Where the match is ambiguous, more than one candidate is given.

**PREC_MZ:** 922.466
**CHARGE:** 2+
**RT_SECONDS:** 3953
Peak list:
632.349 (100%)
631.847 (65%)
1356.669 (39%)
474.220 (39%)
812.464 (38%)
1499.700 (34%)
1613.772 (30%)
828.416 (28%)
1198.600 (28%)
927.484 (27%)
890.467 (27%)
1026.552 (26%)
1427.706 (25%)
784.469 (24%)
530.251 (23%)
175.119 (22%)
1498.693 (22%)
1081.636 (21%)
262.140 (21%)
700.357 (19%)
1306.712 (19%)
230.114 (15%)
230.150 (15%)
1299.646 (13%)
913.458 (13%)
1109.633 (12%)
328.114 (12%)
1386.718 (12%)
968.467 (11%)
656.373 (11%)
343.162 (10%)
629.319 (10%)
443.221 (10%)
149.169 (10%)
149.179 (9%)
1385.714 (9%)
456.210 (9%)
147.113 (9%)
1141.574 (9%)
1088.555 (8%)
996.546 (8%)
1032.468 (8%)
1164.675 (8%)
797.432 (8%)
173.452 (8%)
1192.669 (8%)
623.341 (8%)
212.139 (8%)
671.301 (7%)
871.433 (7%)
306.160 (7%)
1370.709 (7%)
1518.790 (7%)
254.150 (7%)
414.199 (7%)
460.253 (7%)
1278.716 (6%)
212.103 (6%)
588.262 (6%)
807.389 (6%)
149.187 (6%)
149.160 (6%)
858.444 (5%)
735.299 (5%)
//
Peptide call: GTIIRDGVPSIM[Oxidation]NPDDK (confident)
PTMs: oxidation on M12; Molecular formula: C77H130N22O28S; Calculated mass: 1842.9146 Da; Share of listed intensity explained: 30%; Backbone bonds with an ion: 8 of 16; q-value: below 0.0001; Taxon: Fusobacterium nucleatum; Measured neutral mass: 1842.917 Da
Fragment ions:
  147.113 y1
  254.150 b3-H2O
  262.140 y2
  456.210 y4-H2O
  474.220 y4
  588.262 y5
  656.373 b6
  671.301 y6-CH4SO
  735.299 y6
  784.469 a8
  812.464 b8
  890.467 p-CH4SO²⁺
  913.458 p-H2O²⁺
  968.467 y9-CH4SO
  996.546 b10
  1032.468 y9
  1081.636 a11
  1109.633 b11
  1192.669 b12-CH4SO
  1306.712 b13-CH4SO
  1370.709 b13
  1518.790 b15-CH4SO
Probable co-eluting peptide: TKGEAGTGDVVQAVSHMR, charge 2, m/z 921.96; its peaks: y1 175.119, b2 230.150, y2 306.160, y3 443.221, y4 530.251, y5 629.319, y6 700.357, y7 828.416, y8 927.484, y9 1026.552, y10 1141.574, y11 1198.600, y12 1299.646, y13 1356.669, y14 1427.706, y16 1613.772

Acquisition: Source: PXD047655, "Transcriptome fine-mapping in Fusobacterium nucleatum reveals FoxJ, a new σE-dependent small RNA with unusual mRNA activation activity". Derived from Fusobacterium nucleatum subsp. nucleatum ATCC 23726. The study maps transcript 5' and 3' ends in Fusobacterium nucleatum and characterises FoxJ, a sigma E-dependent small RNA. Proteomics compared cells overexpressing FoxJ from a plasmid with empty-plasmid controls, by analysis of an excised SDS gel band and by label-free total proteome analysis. Conditions of this sample: strain: ATCC 23726; material: cells; genome: NZ_CP028109.1. The protease used was trypsin. The instrument in this experiment was Orbitrap Fusion; ions were fragmented by HCD.